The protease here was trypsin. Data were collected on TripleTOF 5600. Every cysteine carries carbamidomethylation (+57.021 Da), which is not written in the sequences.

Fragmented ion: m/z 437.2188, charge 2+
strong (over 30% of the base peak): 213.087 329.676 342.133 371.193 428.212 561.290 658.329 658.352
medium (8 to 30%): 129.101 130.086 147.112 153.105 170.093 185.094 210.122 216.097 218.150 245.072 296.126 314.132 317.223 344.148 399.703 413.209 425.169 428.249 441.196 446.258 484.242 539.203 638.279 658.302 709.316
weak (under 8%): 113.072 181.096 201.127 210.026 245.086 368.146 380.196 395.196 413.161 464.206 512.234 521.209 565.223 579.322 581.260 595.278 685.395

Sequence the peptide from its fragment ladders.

From precursor m/z 437.2188 and charge 2+, the neutral mass comes to 872.423 Da.

y-ion ladder, read starting at the C-terminus, from H2O plus a proton (19.018):
y1 147.112: +128.094 = K
y2 218.150: +71.038 = A
y3 317.223: +99.073 = V
y4 446.258: +129.035 = E
y5 561.290: +115.032 = D
y6 658.352: +97.062 = P
Delta mass, final y ion to intact peptide (MH+): 215.08 = a gap (could be N + T, or Q + S, in either order)

Combined: [gap 215.08]PDEVAK. These steps give only the mass of each gap.

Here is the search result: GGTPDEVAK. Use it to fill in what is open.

215.08: GGT, 215.091 by calculation
The whole peptide comes to 872.424 Da, against 872.423 measured.

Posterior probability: 0.99
Assignments:
129.101  y1-H2O
130.086  y1-NH3
147.112  y1
185.094  internal PD-CO
201.127  y2-NH3
213.087  internal PD
216.097  b3
218.150  y2
245.072  internal DE
296.126  internal TPD-H2O
314.132  internal TPD
317.223  y3
329.676  y6++
342.133  internal PDE
344.148  internal DEV
371.193  y7-H2O++
380.196  y7++
399.703  y8-H2O++
428.212  p-H2O++
428.249  y4-H2O
441.196  internal PDEV
446.258  y4
512.234  internal PDEVA
539.203  b6-H2O
561.290  y5
638.279  b7-H2O
658.352  y6
709.316  b8-H2O